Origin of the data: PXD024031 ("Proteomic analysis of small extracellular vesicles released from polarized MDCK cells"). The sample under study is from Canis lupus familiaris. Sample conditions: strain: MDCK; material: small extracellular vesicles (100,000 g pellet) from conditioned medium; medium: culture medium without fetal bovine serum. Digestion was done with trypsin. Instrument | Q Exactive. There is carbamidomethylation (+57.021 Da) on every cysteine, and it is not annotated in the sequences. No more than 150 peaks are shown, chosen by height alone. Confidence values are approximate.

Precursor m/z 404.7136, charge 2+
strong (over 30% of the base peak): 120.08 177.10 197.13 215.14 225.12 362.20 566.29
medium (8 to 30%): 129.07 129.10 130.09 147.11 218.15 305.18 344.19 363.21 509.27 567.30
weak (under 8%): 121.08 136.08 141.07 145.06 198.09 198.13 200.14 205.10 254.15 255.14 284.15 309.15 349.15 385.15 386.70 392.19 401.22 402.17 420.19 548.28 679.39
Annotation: 147.11 y(1) +K, 218.15 y(2) +A, 305.18 y(3) +S, 362.20 y(4) +G, 509.27 y(5) +F, 255.14 y(5)²⁺, 566.29 y(6) +G, 129.10 y(1)-H2O, 130.09 y(1)-NH3, 200.14 y(2)-H2O, 344.19 y(4)-H2O, 548.28 y(6)-H2O, 225.12 b(2)-H2O, 215.14 a(2), 145.06 internal GS, 177.10 internal GF-CO, 205.10 internal GF, 349.15 internal GFGS, 120.08 imm(F), 121.08 imm(F) iso1, 363.21 y(4) iso1, 567.30 y(6) iso1
ID: ELGFGSAK
Confidence: firm, 99%
Next best: none
Modified residues: none
Theoretical neutral mass: 807.4127 Da
Precursor mass error: -0.0 ppm
Share of listed intensity explained: 81%
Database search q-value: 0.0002
Observed mass: 807.413 Da
Residues the ladder does not order: E1-L2